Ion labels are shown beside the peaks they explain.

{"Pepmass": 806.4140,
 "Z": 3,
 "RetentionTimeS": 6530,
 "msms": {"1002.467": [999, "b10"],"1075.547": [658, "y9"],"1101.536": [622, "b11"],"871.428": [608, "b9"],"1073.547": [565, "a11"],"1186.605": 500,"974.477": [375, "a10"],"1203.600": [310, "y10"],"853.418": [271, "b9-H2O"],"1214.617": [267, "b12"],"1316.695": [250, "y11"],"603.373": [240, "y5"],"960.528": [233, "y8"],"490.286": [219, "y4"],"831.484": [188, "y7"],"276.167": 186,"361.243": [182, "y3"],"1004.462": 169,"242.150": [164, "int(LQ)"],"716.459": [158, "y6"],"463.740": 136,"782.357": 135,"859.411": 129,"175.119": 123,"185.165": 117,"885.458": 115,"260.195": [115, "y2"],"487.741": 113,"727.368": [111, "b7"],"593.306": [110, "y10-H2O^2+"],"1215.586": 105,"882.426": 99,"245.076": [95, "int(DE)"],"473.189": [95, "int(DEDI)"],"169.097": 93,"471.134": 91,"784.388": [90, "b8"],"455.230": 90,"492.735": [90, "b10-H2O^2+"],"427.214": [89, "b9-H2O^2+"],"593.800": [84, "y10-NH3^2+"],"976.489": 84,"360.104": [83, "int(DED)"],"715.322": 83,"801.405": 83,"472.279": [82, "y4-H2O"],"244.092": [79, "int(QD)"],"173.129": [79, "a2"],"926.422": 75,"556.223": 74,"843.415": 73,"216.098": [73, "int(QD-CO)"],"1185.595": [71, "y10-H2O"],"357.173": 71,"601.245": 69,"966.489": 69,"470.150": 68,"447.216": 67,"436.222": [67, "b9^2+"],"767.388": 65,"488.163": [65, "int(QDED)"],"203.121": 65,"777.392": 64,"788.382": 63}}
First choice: LSRPSGEGSMVLQDEDILETIK (prob. 0.99)
Mods: none
Chemical formula: C102H173N27O38S
Calculated monoisotopic mass: 2416.2156 Da
Share of listed intensity explained: 70%
Bonds covered: 14 of 21
Protein match: DNA-directed RNA polymerase subunit beta (rpoB, Q1LI20)
Protein's organism: Cupriavidus metallidurans
Observed mass: 2416.220 Da
Residues the ladder does not order: L1-E7, I21-K22

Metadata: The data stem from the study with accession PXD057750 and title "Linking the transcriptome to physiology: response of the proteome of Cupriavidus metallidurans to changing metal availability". Taxon: Cupriavidus metallidurans CH34. Recorded for this sample: medium: Tris-buffered mineral salt medium with sodium gluconate. Enzyme used for proteolysis: trypsin. Fragmentation: HCD; instrument: Orbitrap Exploris 480.